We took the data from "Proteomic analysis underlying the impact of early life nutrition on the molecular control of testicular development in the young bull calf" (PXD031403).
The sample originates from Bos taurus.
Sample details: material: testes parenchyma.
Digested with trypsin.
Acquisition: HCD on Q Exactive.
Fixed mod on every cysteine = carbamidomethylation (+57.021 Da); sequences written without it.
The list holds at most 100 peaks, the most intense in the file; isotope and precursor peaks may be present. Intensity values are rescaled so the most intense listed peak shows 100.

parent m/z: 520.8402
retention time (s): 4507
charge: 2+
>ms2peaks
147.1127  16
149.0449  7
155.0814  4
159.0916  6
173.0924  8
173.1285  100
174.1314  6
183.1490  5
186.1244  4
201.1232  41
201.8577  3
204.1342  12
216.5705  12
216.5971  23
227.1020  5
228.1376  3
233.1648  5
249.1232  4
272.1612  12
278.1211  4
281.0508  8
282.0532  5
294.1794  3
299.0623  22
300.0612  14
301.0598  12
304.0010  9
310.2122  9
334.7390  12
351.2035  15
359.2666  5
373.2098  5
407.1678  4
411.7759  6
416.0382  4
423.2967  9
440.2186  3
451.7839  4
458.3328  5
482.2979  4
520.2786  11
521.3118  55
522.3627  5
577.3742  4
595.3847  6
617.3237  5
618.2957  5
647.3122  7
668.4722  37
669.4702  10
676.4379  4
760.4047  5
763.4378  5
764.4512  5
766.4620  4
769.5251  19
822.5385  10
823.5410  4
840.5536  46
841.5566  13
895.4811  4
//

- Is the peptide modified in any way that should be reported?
  No, none.

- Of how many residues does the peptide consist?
  10 residues long.

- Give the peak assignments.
  147.11 is y1, 155.08 is int. AT-H2O, 173.09 is int. AT, 173.13 is a2, 174.13 is a2 iso1, 201.12 is b2, 272.16 is b3, 310.21 is int. PIV, 334.74 is y6 2+, 359.27 is y3, 373.21 is b4, 411.78 is y8-H2O 2+, 423.30 is int. PIVL, 458.33 is y4, 522.36 is int. PIVLV, 668.47 is y6, 669.47 is y6 iso1, 769.53 is y7, 822.54 is y8-H2O, 823.54 is y8-H2O iso1, 840.55 is y8, 841.56 is y8 iso1

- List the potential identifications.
  SLATPIVLVK (99%)

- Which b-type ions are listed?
  b2, b3 and b4.

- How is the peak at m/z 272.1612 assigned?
  m/z 272.1612 is due to b3, that is, the first 3 residues (SLA), charge 1+.